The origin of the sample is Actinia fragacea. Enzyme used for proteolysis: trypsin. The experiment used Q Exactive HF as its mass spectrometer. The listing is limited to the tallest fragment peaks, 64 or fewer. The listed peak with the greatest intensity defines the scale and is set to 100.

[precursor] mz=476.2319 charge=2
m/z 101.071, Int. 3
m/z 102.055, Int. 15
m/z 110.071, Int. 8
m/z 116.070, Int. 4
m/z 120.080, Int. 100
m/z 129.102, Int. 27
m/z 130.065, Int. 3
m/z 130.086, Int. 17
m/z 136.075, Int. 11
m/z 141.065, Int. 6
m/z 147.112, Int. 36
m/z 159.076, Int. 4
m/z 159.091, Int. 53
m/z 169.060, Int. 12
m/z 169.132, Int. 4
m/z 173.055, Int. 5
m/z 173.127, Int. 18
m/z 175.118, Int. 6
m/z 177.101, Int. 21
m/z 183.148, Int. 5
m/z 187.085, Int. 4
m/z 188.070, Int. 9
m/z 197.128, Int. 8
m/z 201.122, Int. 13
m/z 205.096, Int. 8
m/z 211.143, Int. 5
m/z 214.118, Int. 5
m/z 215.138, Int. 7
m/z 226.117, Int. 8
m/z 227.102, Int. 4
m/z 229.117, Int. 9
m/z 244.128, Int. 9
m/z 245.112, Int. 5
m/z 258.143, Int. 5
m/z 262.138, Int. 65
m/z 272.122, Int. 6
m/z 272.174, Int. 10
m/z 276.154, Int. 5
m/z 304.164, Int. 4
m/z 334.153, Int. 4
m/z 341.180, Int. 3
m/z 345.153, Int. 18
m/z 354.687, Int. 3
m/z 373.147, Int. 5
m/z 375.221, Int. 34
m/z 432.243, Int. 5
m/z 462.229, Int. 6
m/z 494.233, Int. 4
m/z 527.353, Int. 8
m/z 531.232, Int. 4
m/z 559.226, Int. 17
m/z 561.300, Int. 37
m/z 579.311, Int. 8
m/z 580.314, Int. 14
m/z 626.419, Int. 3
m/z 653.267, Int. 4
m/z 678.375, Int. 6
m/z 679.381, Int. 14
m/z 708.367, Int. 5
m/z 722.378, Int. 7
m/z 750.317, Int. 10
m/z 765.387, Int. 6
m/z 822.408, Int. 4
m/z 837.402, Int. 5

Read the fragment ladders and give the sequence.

Precursor m/z 476.2319, charge 2+, neutral mass 950.449 Da.

y-ion series, C-terminus onward, starting at 19.018 (water plus a proton):
y1 147.112: +128.094 = K
y2 262.138: +115.026 = D
y3 375.221: +113.083 = L/I
y4 561.300: +186.079 = W
y5 708.367: +147.067 = F
y6 765.387: +57.020 = G
y7 822.408: +57.021 = G
Difference between MH+ and the last y ion: 129.05 = E

The peptide matched here is EGGFWIDK; its mass is calculated as 950.450 Da. Telling L from I takes more than these masses.

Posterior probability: 99%
Fragment assignments: 120.080 -> imm. F; 262.138 -> y2; 159.091 -> imm. W; 561.300 -> y4; 147.112 -> y1; 375.221 -> y3; 129.102 -> y1-H2O; 177.101 -> int. GF-CO; 130.086 -> y1-NH3; 559.226 -> b5-H2O; 102.055 -> a1; 201.122 -> int. ID-CO; 169.060 -> b2-H2O; 244.128 -> y2-H2O; 229.117 -> int. ID; 205.096 -> int. GF; 765.387 -> y6; 373.147 -> b4-H2O; 245.112 -> y2-NH3; 708.367 -> y5; 159.076 -> a2; 822.408 -> y7; 334.153 -> int. FW; 354.687 -> y5(2+)